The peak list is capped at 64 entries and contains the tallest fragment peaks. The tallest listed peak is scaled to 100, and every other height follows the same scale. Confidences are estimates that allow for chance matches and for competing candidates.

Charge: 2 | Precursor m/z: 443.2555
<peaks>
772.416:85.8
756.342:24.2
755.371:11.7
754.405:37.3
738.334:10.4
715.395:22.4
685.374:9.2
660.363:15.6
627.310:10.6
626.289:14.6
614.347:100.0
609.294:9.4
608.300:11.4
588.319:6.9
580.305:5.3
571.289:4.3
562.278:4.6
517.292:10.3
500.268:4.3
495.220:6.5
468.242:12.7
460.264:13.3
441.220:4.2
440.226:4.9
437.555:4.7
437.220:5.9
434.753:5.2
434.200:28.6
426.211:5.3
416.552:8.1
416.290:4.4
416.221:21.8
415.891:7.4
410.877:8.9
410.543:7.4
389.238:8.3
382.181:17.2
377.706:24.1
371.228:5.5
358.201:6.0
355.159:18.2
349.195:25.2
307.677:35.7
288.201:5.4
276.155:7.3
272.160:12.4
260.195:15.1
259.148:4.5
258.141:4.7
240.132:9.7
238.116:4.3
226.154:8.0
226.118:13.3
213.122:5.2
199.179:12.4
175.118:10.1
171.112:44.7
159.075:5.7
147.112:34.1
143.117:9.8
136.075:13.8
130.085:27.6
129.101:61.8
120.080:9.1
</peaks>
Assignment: IGTPQELK (very high)
Mods: none | Intensity explained: 63% | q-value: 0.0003 | From protein: Probable ATP-citrate synthase (acly-1, P53585) | Residues: 74-81 | Order not shown by the fragments: none
Explained peaks:
<peaks>
772.416:85.8 [y7]
756.342:24.2 [unknown]
755.371:11.7 [unknown]
754.405:37.3 [y7-H2O]
738.334:10.4 [unknown]
715.395:22.4 [y6]
685.374:9.2 [unknown]
660.363:15.6 [unknown]
627.310:10.6 [unknown]
626.289:14.6 [unknown]
614.347:100.0 [y5]
609.294:9.4 [unknown]
608.300:11.4 [b6-H2O]
588.319:6.9 [unknown]
580.305:5.3 [unknown]
571.289:4.3 [unknown]
562.278:4.6 [unknown]
517.292:10.3 [y4]
500.268:4.3 [y4-NH3]
495.220:6.5 [unknown]
468.242:12.7 [PQEL internal]
460.264:13.3 [unknown]
441.220:4.2 [unknown]
440.226:4.9 [unknown]
437.555:4.7 [unknown]
437.220:5.9 [unknown]
434.753:5.2 [unknown]
434.200:28.6 [unknown]
426.211:5.3 [unknown]
416.552:8.1 [unknown]
416.290:4.4 [unknown]
416.221:21.8 [unknown]
415.891:7.4 [unknown]
410.877:8.9 [unknown]
410.543:7.4 [unknown]
389.238:8.3 [y3]
382.181:17.2 [unknown]
377.706:24.1 [y7-H2O++]
371.228:5.5 [y3-H2O]
358.201:6.0 [y6++]
355.159:18.2 [PQE internal]
349.195:25.2 [y6-H2O++]
307.677:35.7 [y5++]
288.201:5.4 [unknown]
276.155:7.3 [unknown]
272.160:12.4 [b3]
260.195:15.1 [y2]
259.148:4.5 [y4++]
258.141:4.7 [unknown]
240.132:9.7 [unknown]
238.116:4.3 [unknown]
226.154:8.0 [unknown]
226.118:13.3 [PQ internal]
213.122:5.2 [unknown]
199.179:12.4 [unknown]
175.118:10.1 [unknown]
171.112:44.7 [b2]
159.075:5.7 [GT internal]
147.112:34.1 [y1]
143.117:9.8 [a2]
136.075:13.8 [unknown]
130.085:27.6 [y1-NH3]
129.101:61.8 [y1-H2O]
120.080:9.1 [unknown]
</peaks>

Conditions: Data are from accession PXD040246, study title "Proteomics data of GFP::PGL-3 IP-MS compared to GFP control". In terms of species, the sample is from Caenorhabditis elegans. The protease used was trypsin. Instrument: Orbitrap Exploris 480; fragmentation: HCD.